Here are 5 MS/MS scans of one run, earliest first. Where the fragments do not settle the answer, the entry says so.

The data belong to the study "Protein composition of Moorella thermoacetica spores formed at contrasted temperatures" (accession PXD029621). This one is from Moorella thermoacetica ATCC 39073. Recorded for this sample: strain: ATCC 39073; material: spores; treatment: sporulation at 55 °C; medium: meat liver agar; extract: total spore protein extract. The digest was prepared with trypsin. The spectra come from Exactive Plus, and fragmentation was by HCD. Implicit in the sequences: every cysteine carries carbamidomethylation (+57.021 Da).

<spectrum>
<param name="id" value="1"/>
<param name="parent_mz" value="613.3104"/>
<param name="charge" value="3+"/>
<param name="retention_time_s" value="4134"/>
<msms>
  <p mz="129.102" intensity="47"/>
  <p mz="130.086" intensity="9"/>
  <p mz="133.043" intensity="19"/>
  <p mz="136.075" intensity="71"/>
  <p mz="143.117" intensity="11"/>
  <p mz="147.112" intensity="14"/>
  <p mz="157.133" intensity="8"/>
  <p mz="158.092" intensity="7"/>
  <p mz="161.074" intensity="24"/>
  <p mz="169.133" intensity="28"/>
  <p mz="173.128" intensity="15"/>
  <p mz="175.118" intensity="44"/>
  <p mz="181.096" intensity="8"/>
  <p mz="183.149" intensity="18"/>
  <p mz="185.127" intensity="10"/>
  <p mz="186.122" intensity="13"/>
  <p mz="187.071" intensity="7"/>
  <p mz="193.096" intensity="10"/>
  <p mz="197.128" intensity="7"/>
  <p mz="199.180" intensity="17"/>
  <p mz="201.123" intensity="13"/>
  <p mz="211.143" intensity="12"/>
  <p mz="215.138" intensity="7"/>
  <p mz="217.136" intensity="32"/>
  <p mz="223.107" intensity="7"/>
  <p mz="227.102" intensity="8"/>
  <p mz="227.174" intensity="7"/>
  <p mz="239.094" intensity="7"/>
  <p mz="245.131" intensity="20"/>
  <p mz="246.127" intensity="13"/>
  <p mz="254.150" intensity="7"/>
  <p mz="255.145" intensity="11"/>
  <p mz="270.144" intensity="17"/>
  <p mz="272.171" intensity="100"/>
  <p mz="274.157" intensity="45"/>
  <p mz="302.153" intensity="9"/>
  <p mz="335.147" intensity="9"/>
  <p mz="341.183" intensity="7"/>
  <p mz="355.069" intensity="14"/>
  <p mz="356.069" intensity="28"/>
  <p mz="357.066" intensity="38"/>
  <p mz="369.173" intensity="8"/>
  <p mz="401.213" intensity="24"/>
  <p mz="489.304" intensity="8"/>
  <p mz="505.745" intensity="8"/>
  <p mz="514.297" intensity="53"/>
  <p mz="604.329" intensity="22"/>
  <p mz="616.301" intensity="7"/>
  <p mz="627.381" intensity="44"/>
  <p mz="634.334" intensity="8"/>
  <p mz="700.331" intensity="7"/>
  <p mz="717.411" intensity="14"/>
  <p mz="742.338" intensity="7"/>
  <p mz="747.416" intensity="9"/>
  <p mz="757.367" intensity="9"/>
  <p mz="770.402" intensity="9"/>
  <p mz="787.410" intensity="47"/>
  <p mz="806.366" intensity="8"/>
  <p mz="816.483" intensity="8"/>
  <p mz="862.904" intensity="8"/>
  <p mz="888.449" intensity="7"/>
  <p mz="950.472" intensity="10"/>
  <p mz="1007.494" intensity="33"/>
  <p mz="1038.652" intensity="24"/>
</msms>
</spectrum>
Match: IMLDSASIGYCLIEPR, probability 99%
Modifications: only the fixed ones | Calculated monoisotopic mass: 1836.9114 Da | Precursor error: -1.1 ppm | Share of listed intensity explained: 50%
Peak assignments:
133.043 → imm(C(cam))
136.075 → imm(Y)
158.092 → y(1)-NH3
173.128 → int SI-CO
175.118 → y(1)
199.180 → int LI-CO
201.123 → int SI
217.136 → a(2)
227.102 → int EP
227.174 → int LI
245.131 → b(2)
255.145 → y(2)-NH3
272.171 → y(2)
401.213 → y(3)
514.297 → y(4)
627.381 → y(5)
700.331 → b(7)-H2O
787.410 → y(6)
888.449 → b(9)
950.472 → y(7)
1007.494 → y(8)

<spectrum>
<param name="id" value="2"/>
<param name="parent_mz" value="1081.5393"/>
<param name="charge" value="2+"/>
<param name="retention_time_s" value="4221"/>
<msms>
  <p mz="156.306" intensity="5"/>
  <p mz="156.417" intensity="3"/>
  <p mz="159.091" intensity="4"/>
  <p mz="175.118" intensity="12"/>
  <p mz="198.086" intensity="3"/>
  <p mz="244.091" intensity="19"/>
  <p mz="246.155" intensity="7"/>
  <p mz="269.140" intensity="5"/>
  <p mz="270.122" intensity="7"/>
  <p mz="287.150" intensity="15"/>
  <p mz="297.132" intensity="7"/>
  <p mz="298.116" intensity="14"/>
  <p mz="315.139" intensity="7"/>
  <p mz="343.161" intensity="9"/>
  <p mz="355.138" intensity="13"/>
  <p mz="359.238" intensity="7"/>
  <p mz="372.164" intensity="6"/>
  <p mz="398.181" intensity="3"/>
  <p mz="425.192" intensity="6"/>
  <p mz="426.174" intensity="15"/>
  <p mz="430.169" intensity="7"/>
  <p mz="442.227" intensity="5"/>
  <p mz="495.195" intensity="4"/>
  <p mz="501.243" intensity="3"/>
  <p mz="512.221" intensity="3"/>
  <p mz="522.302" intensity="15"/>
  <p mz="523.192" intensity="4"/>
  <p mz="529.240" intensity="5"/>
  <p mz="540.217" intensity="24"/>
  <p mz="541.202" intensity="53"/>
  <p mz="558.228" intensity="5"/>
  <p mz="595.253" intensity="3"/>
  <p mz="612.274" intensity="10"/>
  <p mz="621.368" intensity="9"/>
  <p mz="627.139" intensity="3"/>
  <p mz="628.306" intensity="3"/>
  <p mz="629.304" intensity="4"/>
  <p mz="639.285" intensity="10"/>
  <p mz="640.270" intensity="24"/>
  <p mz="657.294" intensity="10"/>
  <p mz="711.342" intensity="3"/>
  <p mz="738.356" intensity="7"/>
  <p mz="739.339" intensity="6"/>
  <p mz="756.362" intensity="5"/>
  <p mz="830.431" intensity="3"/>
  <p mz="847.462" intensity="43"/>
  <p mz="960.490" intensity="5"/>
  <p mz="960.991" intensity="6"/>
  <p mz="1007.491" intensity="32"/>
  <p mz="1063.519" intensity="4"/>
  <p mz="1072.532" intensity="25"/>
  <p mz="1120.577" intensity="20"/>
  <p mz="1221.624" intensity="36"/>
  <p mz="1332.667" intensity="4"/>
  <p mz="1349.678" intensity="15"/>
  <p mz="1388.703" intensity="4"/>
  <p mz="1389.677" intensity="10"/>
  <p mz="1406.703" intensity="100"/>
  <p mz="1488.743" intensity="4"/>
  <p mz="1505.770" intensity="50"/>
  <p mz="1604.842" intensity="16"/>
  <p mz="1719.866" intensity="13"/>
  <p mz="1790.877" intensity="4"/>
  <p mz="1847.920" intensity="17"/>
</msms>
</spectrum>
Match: QWGADVVGQTLCPEVYLAR, probability 99%
Modifications: only the fixed ones | Calculated monoisotopic mass: 2161.0626 Da | Precursor error: +0.7 ppm | Share of listed intensity explained: 87%
Peak assignments:
159.091 → imm(W)
175.118 → y(1)
244.091 → int GAD
246.155 → y(2)
287.150 → a(2)
297.132 → b(2)-H2O
298.116 → b(2)-NH3
343.161 → int GADV
355.138 → b(3)-NH3
359.238 → y(3)
372.164 → b(3)
425.192 → b(4)-H2O
426.174 → b(4)-NH3
430.169 → int WGAD
522.302 → y(4)
540.217 → b(5)-H2O
541.202 → b(5)-NH3
558.228 → b(5)
621.368 → y(5)
629.304 → a(6)
639.285 → b(6)-H2O
640.270 → b(6)-NH3
657.294 → b(6)
738.356 → b(7)-H2O
739.339 → b(7)-NH3
756.362 → b(7)
830.431 → y(7)-NH3
847.462 → y(7)
1007.491 → y(8)
1072.532 → precursor-H2O^2+
1120.577 → y(9)
1221.624 → y(10)
1349.678 → y(11)
1388.703 → y(12)-H2O
1389.677 → y(12)-NH3
1406.703 → y(12)
1488.743 → y(13)-NH3
1505.770 → y(13)
1604.842 → y(14)
1719.866 → y(15)
1847.920 → y(17)

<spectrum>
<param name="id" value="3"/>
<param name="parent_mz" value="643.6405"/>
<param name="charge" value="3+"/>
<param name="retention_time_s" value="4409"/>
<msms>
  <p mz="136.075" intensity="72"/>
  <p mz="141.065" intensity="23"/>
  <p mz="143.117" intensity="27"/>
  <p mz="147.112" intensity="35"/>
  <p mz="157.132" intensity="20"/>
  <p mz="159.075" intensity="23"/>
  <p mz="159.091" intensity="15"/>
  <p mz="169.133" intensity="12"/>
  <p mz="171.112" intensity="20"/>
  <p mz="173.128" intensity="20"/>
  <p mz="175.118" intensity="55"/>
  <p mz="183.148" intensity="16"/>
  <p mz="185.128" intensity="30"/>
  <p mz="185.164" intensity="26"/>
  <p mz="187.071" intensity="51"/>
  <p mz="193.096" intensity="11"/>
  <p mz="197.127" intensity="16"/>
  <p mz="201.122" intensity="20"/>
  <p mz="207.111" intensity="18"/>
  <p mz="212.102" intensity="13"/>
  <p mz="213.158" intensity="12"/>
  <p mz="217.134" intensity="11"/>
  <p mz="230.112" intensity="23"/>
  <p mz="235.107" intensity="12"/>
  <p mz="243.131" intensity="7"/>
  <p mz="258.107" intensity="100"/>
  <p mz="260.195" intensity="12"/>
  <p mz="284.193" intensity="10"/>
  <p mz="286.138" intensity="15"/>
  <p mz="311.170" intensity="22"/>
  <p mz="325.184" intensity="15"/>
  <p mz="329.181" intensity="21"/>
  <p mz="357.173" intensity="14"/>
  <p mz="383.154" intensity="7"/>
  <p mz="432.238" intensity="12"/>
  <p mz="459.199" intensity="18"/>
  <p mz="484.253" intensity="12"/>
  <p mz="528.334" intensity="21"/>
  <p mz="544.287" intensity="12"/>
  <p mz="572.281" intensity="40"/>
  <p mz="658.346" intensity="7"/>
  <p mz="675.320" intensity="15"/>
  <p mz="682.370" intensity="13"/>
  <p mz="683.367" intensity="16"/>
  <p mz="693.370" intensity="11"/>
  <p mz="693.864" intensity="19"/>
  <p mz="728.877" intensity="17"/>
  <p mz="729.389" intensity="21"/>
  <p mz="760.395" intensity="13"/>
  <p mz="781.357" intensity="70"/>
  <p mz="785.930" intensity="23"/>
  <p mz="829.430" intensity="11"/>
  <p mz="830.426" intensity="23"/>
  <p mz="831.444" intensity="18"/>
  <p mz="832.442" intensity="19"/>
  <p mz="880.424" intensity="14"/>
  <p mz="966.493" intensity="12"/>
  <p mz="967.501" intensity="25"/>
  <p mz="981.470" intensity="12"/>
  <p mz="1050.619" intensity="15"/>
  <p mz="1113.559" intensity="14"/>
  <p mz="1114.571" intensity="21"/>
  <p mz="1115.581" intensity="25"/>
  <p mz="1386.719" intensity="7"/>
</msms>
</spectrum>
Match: MLSM[Oxidation]PVICTVGYEAWR, probability 60% / M[Oxidation]LSMPVICTVGYEAWR, probability 30%
Too few site-determining ions to place the modification firmly.
Protein match: Corrinoid/iron-sulfur protein small subunit (acsD, Q07341)
Peak assignments, assuming the first:
136.075 → imm(Y)
159.091 → imm(W)
175.118 → y(1)
217.134 → a(2)
432.238 → y(3)
675.320 → b(6)
781.357 → y(6)
880.424 → y(7)
981.470 → y(8)
Probably co-isolated: ADAVLAASIFHFGTYTIK/3 at m/z 642.34, with y(1) 147.112, b(2) 187.071, b(3) 258.107, y(2) 260.195, b(4) 357.173, y(6) 682.370, y(8) 966.493, y(9) 1113.559

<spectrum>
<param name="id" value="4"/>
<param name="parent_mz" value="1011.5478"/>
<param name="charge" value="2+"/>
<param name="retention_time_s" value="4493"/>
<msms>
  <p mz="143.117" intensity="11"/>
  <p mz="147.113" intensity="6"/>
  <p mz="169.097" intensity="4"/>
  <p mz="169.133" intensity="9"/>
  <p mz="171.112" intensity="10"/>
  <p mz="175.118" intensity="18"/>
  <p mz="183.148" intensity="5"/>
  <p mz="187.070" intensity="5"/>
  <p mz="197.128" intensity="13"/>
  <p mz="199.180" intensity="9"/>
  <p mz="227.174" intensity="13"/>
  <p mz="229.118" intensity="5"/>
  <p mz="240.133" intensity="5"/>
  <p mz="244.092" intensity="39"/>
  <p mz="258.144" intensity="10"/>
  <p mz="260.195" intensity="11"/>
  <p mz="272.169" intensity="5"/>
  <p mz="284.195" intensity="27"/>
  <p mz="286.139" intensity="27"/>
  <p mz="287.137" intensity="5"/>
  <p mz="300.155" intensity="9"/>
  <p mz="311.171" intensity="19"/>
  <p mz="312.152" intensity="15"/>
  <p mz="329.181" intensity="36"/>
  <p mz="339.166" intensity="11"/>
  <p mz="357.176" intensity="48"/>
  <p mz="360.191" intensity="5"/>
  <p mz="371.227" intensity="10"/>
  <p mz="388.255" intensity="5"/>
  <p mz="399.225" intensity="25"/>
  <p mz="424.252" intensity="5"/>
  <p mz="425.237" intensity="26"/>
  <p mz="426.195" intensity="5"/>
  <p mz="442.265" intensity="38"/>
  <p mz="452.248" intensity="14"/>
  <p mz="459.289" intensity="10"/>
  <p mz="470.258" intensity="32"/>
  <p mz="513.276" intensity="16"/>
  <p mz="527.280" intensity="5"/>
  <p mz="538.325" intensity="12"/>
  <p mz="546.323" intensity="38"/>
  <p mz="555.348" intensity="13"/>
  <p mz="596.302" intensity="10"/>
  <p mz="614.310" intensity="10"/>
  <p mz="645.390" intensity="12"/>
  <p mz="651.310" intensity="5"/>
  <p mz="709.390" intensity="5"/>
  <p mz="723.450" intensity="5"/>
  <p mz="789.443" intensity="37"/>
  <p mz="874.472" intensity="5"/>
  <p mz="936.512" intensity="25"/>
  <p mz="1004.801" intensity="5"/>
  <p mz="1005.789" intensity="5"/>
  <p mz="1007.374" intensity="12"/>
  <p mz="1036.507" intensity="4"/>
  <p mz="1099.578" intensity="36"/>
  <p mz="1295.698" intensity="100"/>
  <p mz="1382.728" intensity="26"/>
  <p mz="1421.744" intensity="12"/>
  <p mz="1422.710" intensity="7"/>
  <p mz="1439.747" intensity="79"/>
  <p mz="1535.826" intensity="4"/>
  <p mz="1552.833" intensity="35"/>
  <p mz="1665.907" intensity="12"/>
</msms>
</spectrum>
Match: ADGLLLGSPVYFGSVSAQLK, probability 99%
Modifications: none | Calculated monoisotopic mass: 2021.0833 Da | Precursor error: -1.1 ppm | Share of listed intensity explained: 80%
Peak assignments:
143.117 → int GL-CO
147.113 → y(1)
169.133 → int PV-CO
171.112 → int GL
187.070 → b(2)
197.128 → int PV
199.180 → int LL-CO
227.174 → int LL
240.133 → int LGS-H2O
244.092 → b(3)
258.144 → int LGS
260.195 → y(2)
284.195 → int GLL
286.139 → int DGL
287.137 → int SAQ
329.181 → a(4)
339.166 → b(4)-H2O
357.176 → b(4)
360.191 → int PVY
371.227 → y(3)-NH3
388.255 → y(3)
399.225 → int DGLL
442.265 → y(4)-NH3
452.248 → b(5)-H2O
459.289 → y(4)
470.258 → b(5)
546.323 → y(5)
645.390 → y(6)
651.310 → int PVYFGS
709.390 → b(8)-H2O
789.443 → y(8)
936.512 → y(9)
1099.578 → y(10)
1295.698 → y(12)
1382.728 → y(13)
1421.744 → y(14)-H2O
1422.710 → y(14)-NH3
1439.747 → y(14)
1552.833 → y(15)
1665.907 → y(16)

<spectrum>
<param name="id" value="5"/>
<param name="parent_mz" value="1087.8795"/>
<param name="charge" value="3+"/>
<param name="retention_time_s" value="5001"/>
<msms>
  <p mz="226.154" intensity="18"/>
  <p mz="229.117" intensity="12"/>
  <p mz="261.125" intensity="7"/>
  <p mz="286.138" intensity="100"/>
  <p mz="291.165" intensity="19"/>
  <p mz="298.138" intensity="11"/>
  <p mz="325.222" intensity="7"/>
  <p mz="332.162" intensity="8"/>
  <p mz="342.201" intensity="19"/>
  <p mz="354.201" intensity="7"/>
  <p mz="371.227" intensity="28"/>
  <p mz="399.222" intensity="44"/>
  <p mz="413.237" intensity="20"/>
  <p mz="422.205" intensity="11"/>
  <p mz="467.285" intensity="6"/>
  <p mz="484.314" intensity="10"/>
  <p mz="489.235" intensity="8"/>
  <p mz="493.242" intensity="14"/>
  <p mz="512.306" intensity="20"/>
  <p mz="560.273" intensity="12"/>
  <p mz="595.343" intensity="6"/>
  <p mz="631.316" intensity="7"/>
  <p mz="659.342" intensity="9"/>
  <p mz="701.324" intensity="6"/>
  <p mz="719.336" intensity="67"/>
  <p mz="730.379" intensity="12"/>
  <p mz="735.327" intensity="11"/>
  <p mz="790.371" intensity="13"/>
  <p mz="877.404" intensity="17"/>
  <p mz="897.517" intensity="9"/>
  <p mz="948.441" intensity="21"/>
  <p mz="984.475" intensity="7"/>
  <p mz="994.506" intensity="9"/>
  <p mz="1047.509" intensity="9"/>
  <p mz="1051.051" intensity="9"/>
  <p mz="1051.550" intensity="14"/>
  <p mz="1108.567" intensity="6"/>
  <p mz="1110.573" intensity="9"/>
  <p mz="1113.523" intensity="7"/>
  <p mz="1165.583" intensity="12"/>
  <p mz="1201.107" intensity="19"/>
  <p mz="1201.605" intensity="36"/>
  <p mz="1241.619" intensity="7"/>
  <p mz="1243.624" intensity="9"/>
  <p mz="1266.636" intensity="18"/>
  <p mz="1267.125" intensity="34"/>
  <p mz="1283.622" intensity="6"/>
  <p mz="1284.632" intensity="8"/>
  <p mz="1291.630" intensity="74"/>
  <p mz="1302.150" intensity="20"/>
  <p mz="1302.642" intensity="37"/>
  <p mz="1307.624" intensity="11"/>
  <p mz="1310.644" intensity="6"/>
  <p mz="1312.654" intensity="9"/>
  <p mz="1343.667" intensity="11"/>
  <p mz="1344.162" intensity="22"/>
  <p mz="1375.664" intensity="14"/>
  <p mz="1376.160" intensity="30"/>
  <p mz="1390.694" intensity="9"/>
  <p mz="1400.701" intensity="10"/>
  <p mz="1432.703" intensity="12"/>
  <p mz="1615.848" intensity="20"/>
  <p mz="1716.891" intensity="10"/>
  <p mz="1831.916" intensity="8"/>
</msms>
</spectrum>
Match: AVDLLM[Oxidation]AMANDLGVDTPKVPFVASAPEAMSGK, probability 99%
Modifications: oxidation on M6 | Calculated monoisotopic mass: 3260.6131 Da | Precursor error: +1.1 ppm | Share of listed intensity explained: 79% | Protein match: Carbon monoxide dehydrogenase/acetyl-CoA synthase subunit beta (P27989)
Peak assignments:
226.154 → int PK
229.117 → int DL
261.125 → int LM[Oxidation]
286.138 → b(3)
291.165 → y(3)
298.138 → int APE
325.222 → int PKV
332.162 → int LM[Oxidation]A
342.201 → int DLL
371.227 → a(4)
399.222 → b(4)
422.205 → y(4)
484.314 → a(5)
489.235 → int DLLM[Oxidation]
493.242 → y(5)
512.306 → b(5)
595.343 → b(6)-CH4SO
659.342 → b(6)
701.324 → y(7)-H2O
719.336 → y(7)
730.379 → b(7)
790.371 → y(8)
877.404 → y(9)
948.441 → y(10)
994.506 → y(20)^2+
1047.509 → y(11)
1051.051 → y(21)^2+
1051.550 → y(21)^2+ M+1
1108.567 → y(22)^2+
1165.583 → y(23)^2+
1201.107 → y(24)^2+
1201.605 → y(24)^2+ M+1
1291.630 → y(13)
1302.150 → y(26)^2+
1302.642 → y(26)^2+ M+1
1343.667 → y(27)-CH4SO^2+
1344.162 → y(27)-CH4SO^2+ M+1
1375.664 → y(27)^2+
1376.160 → y(27)^2+ M+1
1390.694 → y(14)
1615.848 → y(16)
1716.891 → y(17)
1831.916 → y(18)